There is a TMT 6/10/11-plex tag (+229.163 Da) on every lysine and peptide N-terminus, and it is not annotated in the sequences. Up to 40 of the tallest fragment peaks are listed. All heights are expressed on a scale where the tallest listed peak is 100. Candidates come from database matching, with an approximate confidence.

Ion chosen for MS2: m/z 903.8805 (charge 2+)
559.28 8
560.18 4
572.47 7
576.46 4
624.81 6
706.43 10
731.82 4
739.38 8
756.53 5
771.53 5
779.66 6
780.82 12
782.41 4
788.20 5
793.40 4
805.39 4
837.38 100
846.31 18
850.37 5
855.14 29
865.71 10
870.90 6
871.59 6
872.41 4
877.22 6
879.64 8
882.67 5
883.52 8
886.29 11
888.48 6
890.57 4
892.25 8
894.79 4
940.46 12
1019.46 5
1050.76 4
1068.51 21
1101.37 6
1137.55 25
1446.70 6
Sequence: LSEM(ox)SM(ox)QS(ph)PNNLD
Confidence in the match: 0.99
Modified residues: oxidation on M4, oxidation on M6 and phosphorylation on S8
Theoretical neutral mass: 1805.7416 Da
Intensity explained: 34%
Protein match: Cysteine and histidine-rich domain-containing protein morgana (mora, Q9VCC0)
Neutral mass: 1805.746 Da
Matched peaks: {"y_5": 572.47, "y_6": 739.38, "y_9": 1101.37, "b_3": 559.28, "b_4": 706.43, "b_5": 793.40, "b_6": 940.46, "b_7": 1068.51, "b_10": 1446.70, "y_7-17": 850.37, "b_8-98": 1137.55, "parent-98(2+)": 855.14}

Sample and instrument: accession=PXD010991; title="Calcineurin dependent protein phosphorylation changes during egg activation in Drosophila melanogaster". The sample was taken from Drosophila melanogaster. The study examines how the calcium-activated phosphatase calcineurin regulates protein phosphorylation and abundance during egg stimulation in Drosophila. Mature oocytes and activated unfertilized eggs from control females and from females with germline calcineurin perturbation (CanB2 knockdown or constitutively active CnA) were compared by TMT10plex-labelled global proteomics and TiO2-enriched phosphoproteomics. Experimental condition: material: mature oocytes and activated unfertilized eggs (mixed in TMT set); extract: global proteome (high-pH reversed-phase fractions combined); mixed conditions: control and calcineurin-perturbed germline, oocyte and activated egg. The sample was digested using trypsin. Recorded on Orbitrap Fusion. Low-resolution MS/MS; allow 0.5 m/z on fragment masses.